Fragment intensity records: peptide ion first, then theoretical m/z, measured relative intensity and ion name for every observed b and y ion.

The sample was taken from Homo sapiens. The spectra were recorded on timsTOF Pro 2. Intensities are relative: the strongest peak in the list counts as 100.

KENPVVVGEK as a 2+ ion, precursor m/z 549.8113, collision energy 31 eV
333.18|88 "y3"
432.25|78 "y4"
531.31|66 "y5"
630.38|100 "y6"
667.38|23 "b6"
727.43|27 "y7"
841.48|80 "y8"
970.52|9 "y9"

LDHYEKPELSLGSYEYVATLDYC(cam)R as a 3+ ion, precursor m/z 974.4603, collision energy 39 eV
366.18|31 "b3"
498.21|59 "y3"
529.24|31 "b4"
563.28|43 "b9++"
613.24|34 "y4"
726.32|65 "y5"
735.37|16 "b13++"
786.38|23 "b6"
827.37|19 "y6"
855.40|30 "y14++"
881.42|10 "b15++"
898.41|30 "y7"
962.95|57 "b16++"
997.48|100 "y8"
1012.47|50 "b8"
1012.49|50 "b17++"
1048.00|43 "b18++"
1068.50|39 "y18++"
1160.54|26 "y9"
1212.58|44 "b21++"
1212.59|27 "b10"
1325.67|45 "b11"
1382.70|22 "b12"

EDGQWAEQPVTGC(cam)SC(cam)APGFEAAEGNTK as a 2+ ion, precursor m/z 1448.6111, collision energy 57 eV
548.27|100 "y5"
616.24|70 "b5"
687.27|44 "b6"
690.34|27 "y7"
816.32|52 "b7"
944.37|15 "b8"
1120.53|43 "y11"
1140.50|12 "b10"
1241.54|32 "b11"

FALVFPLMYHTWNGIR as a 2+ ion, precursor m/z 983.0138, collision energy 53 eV
219.11|58 "b2"
288.20|46 "y2"
332.20|100 "b3"
431.27|42 "b4"
459.27|56 "y4"
578.33|15 "b5"
645.35|34 "y5"
746.39|31 "y6"
788.47|32 "b7"
883.45|30 "y7"
1046.52|39 "y8"
1177.56|22 "y9"
1290.64|23 "y10"
1387.69|27 "y11"
1534.76|33 "y12"

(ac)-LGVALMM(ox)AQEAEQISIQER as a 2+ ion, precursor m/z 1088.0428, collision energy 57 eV
312.19|14 "b3"
383.23|88 "b4"
496.31|100 "b5"
627.35|81 "b6"
774.39|10 "b7"
1173.56|11 "b11"
1202.60|4 "y10"
1548.73|7 "y13"
1630.78|5 "b15"
1679.77|8 "y14"